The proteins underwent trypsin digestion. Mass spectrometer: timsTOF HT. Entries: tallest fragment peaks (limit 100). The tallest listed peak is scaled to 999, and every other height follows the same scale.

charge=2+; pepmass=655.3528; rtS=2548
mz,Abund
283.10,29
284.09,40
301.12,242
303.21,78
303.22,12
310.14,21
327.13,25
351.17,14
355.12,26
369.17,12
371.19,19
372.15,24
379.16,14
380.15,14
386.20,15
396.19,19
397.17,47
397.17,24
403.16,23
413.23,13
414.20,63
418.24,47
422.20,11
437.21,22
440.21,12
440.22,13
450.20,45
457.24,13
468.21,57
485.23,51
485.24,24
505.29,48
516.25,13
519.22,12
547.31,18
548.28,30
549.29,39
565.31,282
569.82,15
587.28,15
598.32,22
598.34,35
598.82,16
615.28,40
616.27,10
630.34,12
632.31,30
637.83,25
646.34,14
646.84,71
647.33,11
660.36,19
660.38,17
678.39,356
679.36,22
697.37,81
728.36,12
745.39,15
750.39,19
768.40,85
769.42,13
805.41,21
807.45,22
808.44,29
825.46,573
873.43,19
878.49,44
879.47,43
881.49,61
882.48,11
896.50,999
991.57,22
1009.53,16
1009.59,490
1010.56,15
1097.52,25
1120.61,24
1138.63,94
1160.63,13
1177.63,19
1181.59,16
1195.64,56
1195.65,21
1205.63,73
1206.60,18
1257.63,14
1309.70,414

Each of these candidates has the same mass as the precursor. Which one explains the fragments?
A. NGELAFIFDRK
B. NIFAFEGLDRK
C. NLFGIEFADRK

Choose A, NGELAFIFDRK. b and y ions matched to peaks: 17 for A, 4 for B and 4 for C.

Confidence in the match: very high, 99%
Assignments:
mz,ion
896.50,y7
825.46,y6
1009.59,y8
1309.70,p
678.39,y5
565.31,y4
301.12,b3
1138.63,y9
303.21,y2
646.84,p-NH3++
414.20,b4
468.21,b5-NH3
1195.64,y10
485.23,b5
505.29,y8++
418.24,y3
878.49,y7-H2O
879.47,y7-NH3
284.09,b3-NH3
615.28,b6-NH3
548.28,y4-NH3
632.31,b6
283.10,b3-H2O
808.44,y6-NH3
397.17,b4-NH3
1120.61,y9-H2O
991.57,y8-H2O
807.45,y6-H2O
598.32,y10++
1177.63,y10-H2O
371.19,int(GELA)
396.19,b4-H2O
547.31,y4-H2O
660.38,y5-H2O
569.82,y9++
745.39,b7
646.34,p-H2O++
457.24,a5
728.36,b7-NH3